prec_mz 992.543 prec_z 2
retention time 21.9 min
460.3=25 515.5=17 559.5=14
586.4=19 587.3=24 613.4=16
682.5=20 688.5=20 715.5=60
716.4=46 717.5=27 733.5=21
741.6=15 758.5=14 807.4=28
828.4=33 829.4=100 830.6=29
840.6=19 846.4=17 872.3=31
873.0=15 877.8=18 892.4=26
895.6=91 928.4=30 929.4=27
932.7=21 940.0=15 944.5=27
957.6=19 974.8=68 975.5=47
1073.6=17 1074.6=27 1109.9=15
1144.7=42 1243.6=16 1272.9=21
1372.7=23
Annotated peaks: 944.5 y9+, 1073.6 y10+ +E, 1144.7 y11+ +A, 1243.6 y12+ +V, 1372.7 y13+ +E, 872.3 y16++ +KEL, 928.4 y17++ +L, 741.6 b6+, 840.6 b7+ +V
First choice: KLKELEVAEGGGQVELER
P(correct): 0.99
Could also be: none
Modified residues: none; Molecular formula: C85H146N24O30; Intensity explained: 19%; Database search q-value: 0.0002; Protein match: Hsp90 co-chaperone Cdc37 (Cdc37, Q63692); Residues: 67-84

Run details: Sampled organism(s): Rattus norvegicus. Experimental condition: strain: Brown Norway; material: retina. Enzymatic digestion was performed using trypsin. The measurements were made on LTQ Orbitrap Velos. Low-resolution MS/MS; allow 0.5 m/z on fragment masses.